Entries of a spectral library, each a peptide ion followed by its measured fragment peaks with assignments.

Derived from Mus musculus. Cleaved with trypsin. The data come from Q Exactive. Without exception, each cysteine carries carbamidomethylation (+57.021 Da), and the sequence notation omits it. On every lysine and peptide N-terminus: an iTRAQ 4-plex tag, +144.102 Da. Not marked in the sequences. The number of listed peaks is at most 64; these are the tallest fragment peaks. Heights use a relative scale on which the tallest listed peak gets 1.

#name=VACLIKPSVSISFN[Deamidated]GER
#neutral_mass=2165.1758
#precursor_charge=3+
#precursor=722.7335
# m/z, Abundance, label
110.071, 0.05, 
120.081, 0.06, Imm-F
136.076, 0.05, 
145.108, 0.42, cleaved tag
145.114, 0.05, 
158.093, 0.08, y1-NH3
175.119, 0.41, y1
216.182, 0.13, a1
228.182, 0.13, 
232.075, 0.11, AC internal
244.177, 0.18, b1
254.150, 0.05, 
260.136, 0.08, 
291.215, 0.04, 
301.199, 0.22, 
304.130, 0.05, 
304.161, 0.07, y2
315.215, 0.08, b2
326.146, 0.07, 
331.143, 0.10, 
344.157, 0.06, y3-NH3
345.159, 0.11, ACL internal
353.182, 0.06, 
361.183, 1.00, y3
384.237, 0.15, 
386.288, 0.05, IK internal
414.283, 0.09, 
447.252, 0.11, a3
459.183, 0.05, y4-NH3
473.313, 0.12, 
475.246, 0.28, b3
476.210, 0.04, y4
487.309, 0.42, b6(2+)
497.321, 0.14, 
560.335, 0.09, a4
570.346, 0.06, b8-H2O(2+)
579.352, 0.09, b8(2+)
588.330, 0.27, b4
614.889, 0.06, 
623.278, 0.06, y5
659.404, 0.07, CLIK internal
663.397, 0.08, b10-H2O(2+)
672.403, 0.08, b10(2+)
701.415, 0.12, b5
702.449, 0.06, 
710.311, 0.16, y6
730.441, 0.18, 
733.393, 0.16, y12(2+)
823.396, 0.08, y7
829.511, 0.17, 
910.427, 0.26, y8
924.441, 0.05, 
926.492, 0.05, y15(2+)
962.011, 0.10, y16(2+)
973.613, 0.07, b6
1009.495, 0.08, y9
1011.547, 0.08, 
1096.527, 0.11, y10
1175.569, 0.09, y11-H2O
1193.580, 0.87, y11
1299.615, 0.04, 
1300.612, 0.06, 
1321.673, 0.05, 
1465.781, 0.07, y12
P(correct): 0.99

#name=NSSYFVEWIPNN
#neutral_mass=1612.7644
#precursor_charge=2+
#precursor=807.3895
# m/z, Abundance, label
110.071, 0.12, 
120.081, 0.14, Imm-F
130.065, 0.07, 
133.061, 0.07, y1
136.076, 0.14, Imm-Y
145.108, 0.20, cleaved tag
159.092, 0.33, Imm-W
161.104, 0.05, 
167.081, 0.13, 
175.119, 0.11, 
183.149, 0.04, 
184.108, 0.19, PN-CO internal
188.066, 0.04, 
195.077, 0.06, 
212.066, 0.09, 
212.103, 0.84, PN internal
213.051, 0.09, 
213.087, 0.08, 
229.092, 0.07, y2-H2O
230.077, 0.25, y2-NH3
230.113, 0.05, 
230.199, 0.04, 
246.157, 0.05, 
247.103, 0.52, y2
258.193, 0.08, 
259.152, 0.13, b1
274.151, 0.04, 
291.215, 0.21, 
310.103, 0.19, 
326.146, 0.07, y3-H2O
327.130, 0.43, y3-NH3
344.156, 1.00, y3
346.183, 0.08, b2
371.278, 0.16, 
388.266, 0.05, 
392.263, 0.04, 
403.208, 0.06, 
405.221, 0.05, a3
415.206, 0.21, b3-H2O
433.216, 0.28, b3
444.728, 0.06, 
474.324, 0.04, 
502.318, 0.14, 
506.352, 0.04, 
526.278, 0.04, 
550.273, 0.07, 
566.270, 0.06, 
568.285, 0.33, a4
578.269, 0.42, b4-H2O
596.280, 0.68, b4
644.411, 0.04, 
715.353, 0.33, a5
742.349, 0.05, 
743.349, 0.95, b5
751.483, 0.04, 
814.422, 0.10, a6
842.417, 0.45, b6
850.554, 0.04, 
881.414, 0.05, 
943.462, 0.07, a7
971.459, 0.60, b7
1113.549, 0.07, 
1129.543, 0.04, a8
1157.542, 0.05, b8
P(correct): 0.99

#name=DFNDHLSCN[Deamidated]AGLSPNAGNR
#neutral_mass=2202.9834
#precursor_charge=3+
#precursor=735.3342
# m/z, Abundance, label
101.071, 0.11, 
110.071, 0.91, Imm-H
120.080, 0.23, Imm-F
126.055, 0.11, 
136.076, 0.22, 
145.108, 0.57, cleaved tag
149.611, 0.23, 
149.622, 0.37, 
149.644, 0.27, 
149.654, 0.11, 
149.663, 0.10, 
158.092, 0.19, y1-NH3
161.104, 0.21, 
163.119, 0.19, 
175.119, 1.00, y1
212.103, 0.14, 
216.098, 0.11, 
217.118, 0.20, 
225.098, 0.12, 
232.140, 0.11, a1
235.118, 0.16, 
258.194, 0.09, 
259.153, 0.10, 
260.136, 0.19, b1
291.215, 0.69, 
373.172, 0.39, 
378.248, 0.10, 
386.254, 0.11, 
387.171, 0.21, b5(2+)
417.220, 0.09, y4
432.758, 0.13, 
440.233, 0.16, 
465.277, 0.17, 
475.286, 0.25, 
476.288, 0.26, 
486.305, 0.14, 
487.228, 0.09, b7(2+)
494.238, 0.18, 
513.770, 0.10, 
518.294, 0.12, 
521.248, 0.26, b3
523.310, 0.11, 
524.781, 0.14, 
622.295, 0.47, 
623.363, 0.16, 
628.311, 0.10, y6
636.274, 0.91, b4
671.364, 0.11, 
679.326, 0.10, 
690.344, 0.10, 
715.346, 0.14, y7
718.393, 0.18, 
773.332, 0.21, b5
798.426, 0.09, 
885.452, 0.19, y9
956.493, 0.31, y10
1026.528, 0.09, 
1071.523, 0.14, y11
1083.490, 0.09, 
1163.554, 0.18, 
1238.587, 0.10, 
1318.587, 0.09, y13
1325.612, 0.22, 
1326.612, 0.25, 
P(correct): 0.99

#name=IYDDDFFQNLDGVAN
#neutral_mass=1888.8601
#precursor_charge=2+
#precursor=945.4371
# m/z, Abundance, label
103.356, 0.07, 
104.053, 0.07, 
119.508, 0.08, 
120.081, 0.84, Imm-F
133.060, 0.12, y1
136.076, 0.20, Imm-Y
140.538, 0.09, 
144.387, 0.09, 
145.109, 0.18, cleaved tag
164.921, 0.14, 
175.119, 0.37, 
187.071, 0.14, y2-NH3
187.915, 0.10, 
196.198, 0.10, 
203.066, 0.13, 
204.097, 0.15, y2
205.495, 0.12, 
206.151, 0.11, 
211.107, 0.17, 
259.066, 0.11, 
288.203, 0.28, 
291.038, 0.22, 
291.215, 0.13, 
304.190, 0.17, 
375.228, 0.96, 
404.207, 0.21, 
440.982, 0.12, 
458.413, 0.13, 
516.594, 0.13, 
536.285, 0.27, b3
636.242, 0.24, 
651.313, 0.28, b4
766.338, 1.00, b5
885.414, 0.20, a6
913.407, 0.63, b6
1060.474, 0.15, b7
1153.585, 0.15, 
1157.640, 0.32, 
1886.820, 0.12, 
P(correct): 0.99